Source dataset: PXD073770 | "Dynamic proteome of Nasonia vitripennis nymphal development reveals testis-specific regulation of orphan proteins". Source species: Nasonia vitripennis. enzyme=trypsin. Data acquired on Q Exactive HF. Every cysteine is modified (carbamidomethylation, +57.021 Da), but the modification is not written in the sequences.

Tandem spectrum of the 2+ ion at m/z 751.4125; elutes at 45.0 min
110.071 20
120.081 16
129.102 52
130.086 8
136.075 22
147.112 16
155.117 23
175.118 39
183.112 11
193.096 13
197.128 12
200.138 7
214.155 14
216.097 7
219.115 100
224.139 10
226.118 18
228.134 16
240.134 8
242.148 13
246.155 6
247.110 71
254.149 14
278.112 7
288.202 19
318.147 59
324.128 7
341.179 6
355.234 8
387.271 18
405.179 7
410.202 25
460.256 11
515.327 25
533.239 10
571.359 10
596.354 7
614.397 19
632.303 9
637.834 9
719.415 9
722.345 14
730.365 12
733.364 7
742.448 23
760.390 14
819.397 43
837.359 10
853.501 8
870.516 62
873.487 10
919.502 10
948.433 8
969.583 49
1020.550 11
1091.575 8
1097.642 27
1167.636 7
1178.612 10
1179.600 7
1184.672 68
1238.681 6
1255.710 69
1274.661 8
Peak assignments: 175.118 -> y1; 183.112 -> b2-64; 200.138 -> internal-QV-28; 216.097 -> internal-SQ; 219.115 -> a2; 228.134 -> internal-QV; 247.110 -> b2; 254.149 -> b3-64; 288.202 -> y2; 318.147 -> b3; 341.179 -> b4-64; 387.271 -> y3; 405.179 -> b4; 515.327 -> y4; 533.239 -> b5; 614.397 -> y5; 632.303 -> b6; 719.415 -> precursor-64(2+); 742.448 -> y6; 870.516 -> y7; 969.583 -> y8; 1097.642 -> y9; 1167.636 -> y10-17; 1184.672 -> y10; 1238.681 -> y11-17; 1255.710 -> y11
Match: M[+15.9949]VASQVQQVQVLR
Conf.: 0.99
PTMs: oxidation on M1 | Chemical formula: C63H112N20O20S | Monoisotopic mass: 1500.8082 Da | Precursor mass error: +1.5 ppm | Intensity explained: 59% | Source protein: Microtubule-actin cross-linking factor 1 (A0A7M7Q4I4) | Protein positions: 5180-5192 | Precursor neutral mass: 1500.810 Da | Stretches of unproven order: M1-V2